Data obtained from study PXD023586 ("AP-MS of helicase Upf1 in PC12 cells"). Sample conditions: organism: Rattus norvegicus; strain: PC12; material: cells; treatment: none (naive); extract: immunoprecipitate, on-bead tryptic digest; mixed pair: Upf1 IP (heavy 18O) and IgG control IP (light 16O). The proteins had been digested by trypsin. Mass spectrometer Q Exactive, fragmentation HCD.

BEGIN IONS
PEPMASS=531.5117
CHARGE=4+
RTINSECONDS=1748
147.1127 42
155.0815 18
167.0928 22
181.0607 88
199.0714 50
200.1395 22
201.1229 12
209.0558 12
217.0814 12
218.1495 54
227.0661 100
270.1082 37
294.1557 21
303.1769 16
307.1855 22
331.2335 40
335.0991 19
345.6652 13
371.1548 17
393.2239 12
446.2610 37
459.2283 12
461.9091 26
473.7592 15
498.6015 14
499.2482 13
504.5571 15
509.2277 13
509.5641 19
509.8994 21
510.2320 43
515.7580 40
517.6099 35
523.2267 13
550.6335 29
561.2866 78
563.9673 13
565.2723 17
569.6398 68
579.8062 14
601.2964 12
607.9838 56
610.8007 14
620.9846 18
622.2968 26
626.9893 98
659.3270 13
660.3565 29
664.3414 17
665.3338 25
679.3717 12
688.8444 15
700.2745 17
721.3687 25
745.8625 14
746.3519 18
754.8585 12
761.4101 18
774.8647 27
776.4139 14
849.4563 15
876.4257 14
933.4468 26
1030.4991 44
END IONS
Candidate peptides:
  EDDNGVHVVKPGDTVN[Deamidated]DIAK 99%
Mass error: -0.1 ppm | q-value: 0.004
Peaks accounted for:
147.1127: y1
155.0815: internal PG
200.1395: y2-H2O
201.1229: y2-NH3
217.0814: a2
218.1495: y2
227.0661: b2-H2O
270.1082: internal PGD
294.1557: internal GVH
331.2335: y3
371.1548: internal PGDT
393.2239: internal GVHV
446.2610: y4
498.6015: y14 3+
499.2482: y19 4+
515.7580: y10 2+
550.6335: y16 3+
561.2866: y5
579.8062: y11 2+
626.9893: y18 3+
660.3565: y6
665.3338: y19 3+
761.4101: y7
876.4257: y8
933.4468: y9
1030.4991: y10